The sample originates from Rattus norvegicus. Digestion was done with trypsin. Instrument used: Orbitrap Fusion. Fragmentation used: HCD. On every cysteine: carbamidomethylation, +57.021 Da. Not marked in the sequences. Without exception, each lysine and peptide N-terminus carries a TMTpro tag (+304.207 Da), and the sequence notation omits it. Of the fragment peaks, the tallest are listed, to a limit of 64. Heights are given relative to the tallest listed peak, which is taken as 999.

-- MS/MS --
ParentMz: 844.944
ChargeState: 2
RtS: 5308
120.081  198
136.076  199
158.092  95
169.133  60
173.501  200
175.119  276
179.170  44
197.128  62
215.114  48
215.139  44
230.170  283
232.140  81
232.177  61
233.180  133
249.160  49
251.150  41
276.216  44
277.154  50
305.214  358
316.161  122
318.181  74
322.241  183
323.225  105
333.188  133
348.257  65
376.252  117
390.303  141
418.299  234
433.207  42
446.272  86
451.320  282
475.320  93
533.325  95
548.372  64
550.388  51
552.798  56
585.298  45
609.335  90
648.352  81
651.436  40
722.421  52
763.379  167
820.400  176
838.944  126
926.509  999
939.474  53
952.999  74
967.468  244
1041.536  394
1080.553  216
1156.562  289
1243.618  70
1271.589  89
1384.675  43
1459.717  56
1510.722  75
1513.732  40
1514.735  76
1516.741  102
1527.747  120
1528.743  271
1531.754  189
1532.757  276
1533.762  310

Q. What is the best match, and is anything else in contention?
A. LDDDGFLYITGR
Match probability: 99%
Alternative assignments: none

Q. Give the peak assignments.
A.
  926.509 y_8
  1041.536 y_9
  305.214 intact tag
  1156.562 y_10
  175.119 y_1
  967.468 b_6
  418.299 b_1
  1080.553 b_7
  136.076 Imm-Y
  120.081 Imm-F
  820.400 b_5
  763.379 b_4
  390.303 a_1
  333.188 y_3
  316.161 y_3-17
  533.325 b_2
  158.092 y_1-17
  609.335 y_5
  1271.589 y_11
  446.272 y_4
  648.352 b_3
  232.140 y_2
  318.181 internal GFL
  1243.618 b_8
  197.128 internal IT-18
  939.474 a_6
  722.421 y_6
  277.154 internal LY
  249.160 internal LY-28
  215.114 y_2-17
  215.139 internal IT
  433.207 internal DGFL

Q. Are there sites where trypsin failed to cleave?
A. None were missed.

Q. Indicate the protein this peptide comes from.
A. Long-chain-fatty-acid--CoA ligase ACSBG1 (Acsbg1, Q924N5), residues 551 to 562.

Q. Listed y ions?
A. y1, y2, y3, y4, y5, y6, y8, y9, y10 and y11.